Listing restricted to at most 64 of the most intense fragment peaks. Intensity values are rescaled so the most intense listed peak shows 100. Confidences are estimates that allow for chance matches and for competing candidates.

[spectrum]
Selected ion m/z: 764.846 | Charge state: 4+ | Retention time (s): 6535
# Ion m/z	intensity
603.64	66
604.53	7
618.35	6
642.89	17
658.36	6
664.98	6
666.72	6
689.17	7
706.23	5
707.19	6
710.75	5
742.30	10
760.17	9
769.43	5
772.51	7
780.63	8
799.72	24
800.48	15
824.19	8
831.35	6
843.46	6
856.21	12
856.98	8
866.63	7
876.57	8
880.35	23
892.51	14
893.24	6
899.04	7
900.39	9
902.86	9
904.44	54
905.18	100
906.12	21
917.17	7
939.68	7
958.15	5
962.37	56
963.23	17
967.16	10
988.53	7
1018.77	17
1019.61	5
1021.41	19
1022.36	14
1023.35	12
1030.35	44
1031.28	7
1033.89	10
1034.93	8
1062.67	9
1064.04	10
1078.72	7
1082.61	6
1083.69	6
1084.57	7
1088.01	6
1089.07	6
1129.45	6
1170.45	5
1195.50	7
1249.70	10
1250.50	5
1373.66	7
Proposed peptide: EGNEM[+15.9949]EGEELDPLDAYMEEVKEEVKK
Posterior probability: 90%
PTMs: oxidation on M5
Molecular formula: C128H202N30O52S2
Bonds covered: 9 of 25
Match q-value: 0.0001
Taxon: Homo sapiens
Annotation: 603.64 y15+++, 706.23 b6, 799.72 y13++, 856.21 y14++, 876.57 y22+++, 892.51 b8, 904.44 y15++, 962.37 y16++, 988.53 y8, 1018.77 y17++, 1021.41 b9, 1022.36 b9 M+1, 1249.70 b11, 1250.50 b11 M+1

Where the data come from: The sample was sourced from Homo sapiens. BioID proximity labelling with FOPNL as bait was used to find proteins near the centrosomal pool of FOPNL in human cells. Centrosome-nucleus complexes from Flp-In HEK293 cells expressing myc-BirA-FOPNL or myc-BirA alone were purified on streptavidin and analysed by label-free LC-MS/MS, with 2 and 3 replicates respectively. Conditions of this sample: strain: HEK293 Flp-In T-REx; material: centrosome-nucleus complexes; extract: streptavidin pull-down (BioID). Digestion was done with trypsin. Instrument: Orbitrap Fusion; fragmentation: CID. Fragment masses are of low resolution, good to about 0.5 m/z.